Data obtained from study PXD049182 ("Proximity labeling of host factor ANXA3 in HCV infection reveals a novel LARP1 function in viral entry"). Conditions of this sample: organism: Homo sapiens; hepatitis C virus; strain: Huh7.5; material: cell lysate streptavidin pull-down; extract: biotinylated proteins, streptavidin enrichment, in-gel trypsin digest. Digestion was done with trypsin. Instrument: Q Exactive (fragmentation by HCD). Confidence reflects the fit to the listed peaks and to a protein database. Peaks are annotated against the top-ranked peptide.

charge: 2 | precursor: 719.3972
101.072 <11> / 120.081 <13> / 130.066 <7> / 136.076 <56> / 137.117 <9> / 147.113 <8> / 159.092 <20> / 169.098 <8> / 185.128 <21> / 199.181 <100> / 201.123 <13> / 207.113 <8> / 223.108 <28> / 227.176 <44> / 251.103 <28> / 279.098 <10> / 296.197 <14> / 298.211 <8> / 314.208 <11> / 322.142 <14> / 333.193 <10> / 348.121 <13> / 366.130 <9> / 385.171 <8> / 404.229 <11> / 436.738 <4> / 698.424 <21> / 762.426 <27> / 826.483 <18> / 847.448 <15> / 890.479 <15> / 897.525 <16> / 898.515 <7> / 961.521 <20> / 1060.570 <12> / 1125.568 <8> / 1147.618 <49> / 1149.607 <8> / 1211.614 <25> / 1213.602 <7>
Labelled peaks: 185.128 y1+ +R[Label:13C(6)15N(4)], 298.211 y2+ +L, 762.426 y6+, 890.479 y7+ +Q, 961.521 y8+ +A, 1211.614 y10+ +SY, 227.176 b2+ +II, 314.208 b3+ +S, 698.424 y6-CH4SO+, 826.483 y7-CH4SO+, 897.525 y8-CH4SO+, 1147.618 y10-CH4SO+, 296.197 b3-H2O+, 199.181 a2+, 201.123 IS internal, 223.108 SY-CO internal, 251.103 SY internal, 322.142 SYA internal, 101.072 immonium Q, 120.081 immonium F, 136.076 immonium Y
Matches: {"IISYAQGFM[Oxidation]LLR[Label:13C(6)15N(4)]": "almost certain"}
Molecular formula: C60[13C]6H106N12[15N]4O17S; Precursor mass error: +5.1 ppm; Source protein: 6-phosphogluconate dehydrogenase, decarboxylating (PGD, P52209); Residues: 332-343; Neutral mass: 1436.780 Da